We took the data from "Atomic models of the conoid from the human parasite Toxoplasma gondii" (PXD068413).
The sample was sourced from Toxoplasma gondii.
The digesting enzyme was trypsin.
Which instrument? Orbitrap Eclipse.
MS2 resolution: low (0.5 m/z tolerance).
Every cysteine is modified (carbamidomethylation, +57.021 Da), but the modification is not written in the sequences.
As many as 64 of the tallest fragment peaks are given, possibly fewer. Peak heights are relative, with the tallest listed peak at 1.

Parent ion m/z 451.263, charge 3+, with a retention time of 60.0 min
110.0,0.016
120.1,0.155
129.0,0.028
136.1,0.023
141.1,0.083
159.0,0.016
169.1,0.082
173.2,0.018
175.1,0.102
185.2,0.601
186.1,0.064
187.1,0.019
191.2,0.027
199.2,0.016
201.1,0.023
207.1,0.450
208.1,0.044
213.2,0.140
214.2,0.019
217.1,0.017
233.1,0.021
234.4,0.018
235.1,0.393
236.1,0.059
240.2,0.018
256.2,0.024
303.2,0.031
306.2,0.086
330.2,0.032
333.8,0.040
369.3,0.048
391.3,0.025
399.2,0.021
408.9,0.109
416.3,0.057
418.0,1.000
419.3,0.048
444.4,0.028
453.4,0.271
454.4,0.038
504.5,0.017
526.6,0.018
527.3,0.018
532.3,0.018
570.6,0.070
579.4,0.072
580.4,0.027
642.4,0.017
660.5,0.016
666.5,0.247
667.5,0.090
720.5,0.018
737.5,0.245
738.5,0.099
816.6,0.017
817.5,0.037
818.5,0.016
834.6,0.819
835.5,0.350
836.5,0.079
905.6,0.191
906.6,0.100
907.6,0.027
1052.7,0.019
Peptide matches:
1) VISFAPASYLKR | 99%
Molecular formula: C64H102N16O16
Calculated monoisotopic mass: 1350.7660 Da
Intensity explained: 72%
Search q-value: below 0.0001
Source protein: Uncharacterized protein (TGME49_225690, S8G5U5)
Location: 867-878
Organism: Toxoplasma gondii
Stretches of unproven order: V1-I2
Peak identities:
- 418.0: y(7)++
- 834.6: y(7)
- 185.2: a(2)
- 835.5: y(7) iso1
- 453.4: y(8)++
- 666.5: y(5)
- 737.5: y(6)
- 905.6: y(8)
- 120.1: Imm-F
- 213.2: b(2)
- 408.9: y(7)-H2O++
- 175.1: y(1)
- 906.6: y(8) iso1
- 738.5: y(6) iso1
- 667.5: y(5) iso1
- 579.4: y(4)
- 570.6: y(10)++
- 416.3: y(3)
- 419.3: a(4)
- 369.3: y(6)++
- 333.8: y(5)++
- 817.5: y(7)-NH3
- 303.2: y(2)
- 444.4: y(8)-H2O++
- 136.1: Imm-Y
- 1052.7: y(9)
- 818.5: y(7)-NH3 iso1